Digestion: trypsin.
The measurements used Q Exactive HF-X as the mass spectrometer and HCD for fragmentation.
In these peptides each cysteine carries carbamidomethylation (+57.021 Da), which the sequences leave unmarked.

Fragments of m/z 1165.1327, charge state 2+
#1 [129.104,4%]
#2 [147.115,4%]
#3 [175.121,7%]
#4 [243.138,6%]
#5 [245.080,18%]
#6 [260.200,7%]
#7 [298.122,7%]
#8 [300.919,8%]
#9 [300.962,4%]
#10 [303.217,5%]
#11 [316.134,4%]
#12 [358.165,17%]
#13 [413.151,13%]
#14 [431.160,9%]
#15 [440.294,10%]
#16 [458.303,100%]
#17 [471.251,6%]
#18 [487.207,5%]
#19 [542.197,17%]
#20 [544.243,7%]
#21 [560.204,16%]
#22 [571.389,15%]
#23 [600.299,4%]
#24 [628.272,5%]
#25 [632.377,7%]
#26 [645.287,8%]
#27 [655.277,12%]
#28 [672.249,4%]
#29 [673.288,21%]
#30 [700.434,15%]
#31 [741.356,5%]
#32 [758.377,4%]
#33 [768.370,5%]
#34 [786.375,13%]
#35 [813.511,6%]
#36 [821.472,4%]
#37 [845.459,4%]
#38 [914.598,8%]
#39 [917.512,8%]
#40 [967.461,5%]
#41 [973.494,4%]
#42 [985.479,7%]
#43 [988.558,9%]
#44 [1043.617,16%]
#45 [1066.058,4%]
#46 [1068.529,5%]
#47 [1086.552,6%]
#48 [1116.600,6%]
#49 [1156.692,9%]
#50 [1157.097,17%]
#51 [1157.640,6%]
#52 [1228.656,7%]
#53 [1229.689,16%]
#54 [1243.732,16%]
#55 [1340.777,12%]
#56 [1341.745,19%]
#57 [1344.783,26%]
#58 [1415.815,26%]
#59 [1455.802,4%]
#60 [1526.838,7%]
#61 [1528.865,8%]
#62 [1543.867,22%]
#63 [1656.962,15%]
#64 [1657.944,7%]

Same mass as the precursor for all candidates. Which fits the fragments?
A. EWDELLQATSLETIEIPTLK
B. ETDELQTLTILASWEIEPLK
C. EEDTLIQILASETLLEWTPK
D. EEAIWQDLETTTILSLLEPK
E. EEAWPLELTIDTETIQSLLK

A, which is EWDELLQATSLETIEIPTLK. b and y ions with a match: 19 for A, 2 for B, 2 for C, 3 for D and 2 for E.

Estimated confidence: confident, 99%
Fragment ions: y1 147.115, y2 260.200, y4 458.303, y5 571.389, y6 700.434, y7 813.511, y9 1043.617, y10 1156.692, y11 1243.732, y12 1344.783, y13 1415.815, y14 1543.867, y15 1656.962, b2 316.134, b3 431.160, b4 560.204, b5 673.288, b6 786.375, b8 985.479, y1-18 129.104, y4-18 440.294, y14-17 1526.838, b2-18 298.122, b3-18 413.151, b4-18 542.197, b5-18 655.277, b6-18 768.370, b8-18 967.461, a6 758.377, int. EL 243.138, int. DE 245.080, int. DEL 358.165, int. DELL 471.251, int. WDEL 544.243